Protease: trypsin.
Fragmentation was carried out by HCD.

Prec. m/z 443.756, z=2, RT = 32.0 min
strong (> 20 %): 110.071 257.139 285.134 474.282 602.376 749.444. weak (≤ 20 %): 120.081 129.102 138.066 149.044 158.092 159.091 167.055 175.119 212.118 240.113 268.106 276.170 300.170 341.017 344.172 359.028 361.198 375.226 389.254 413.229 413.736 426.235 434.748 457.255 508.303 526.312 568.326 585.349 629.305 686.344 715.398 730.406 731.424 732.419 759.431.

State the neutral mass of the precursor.
Neutral mass = 2 × (m/z − 1.00728) = 885.497 Da.

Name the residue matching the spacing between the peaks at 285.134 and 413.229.
With a residue mass of 128.095, lysine (K) matches the gap of 128.095.

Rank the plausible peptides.
1. HFKLWR | 0.99

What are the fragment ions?
- y5, 749.444
- y4, 602.376
- H immonium, 110.071
- a2, 257.139
- b2, 285.134
- y3, 474.282
- y1, 175.119
- y5-NH3, 732.419
- y2, 361.198
- y4-NH3, 585.349
- precursor-H2O++, 434.748
- y2-NH3, 344.172
- internal-FK, 276.170
- y5++, 375.226
- F immonium, 120.081
- b4-H2O, 508.303
- internal-FKL, 389.254
- y3-NH3, 457.255
- internal-LW, 300.170
- b3, 413.229
- y1-NH3, 158.092
- W immonium, 159.091
- b4, 526.312

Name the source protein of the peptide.
StAR-related lipid transfer protein 7, mitochondrial (STARD7, Q9NQZ5), residues 149 to 154.

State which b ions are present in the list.
b2, b3 and b4.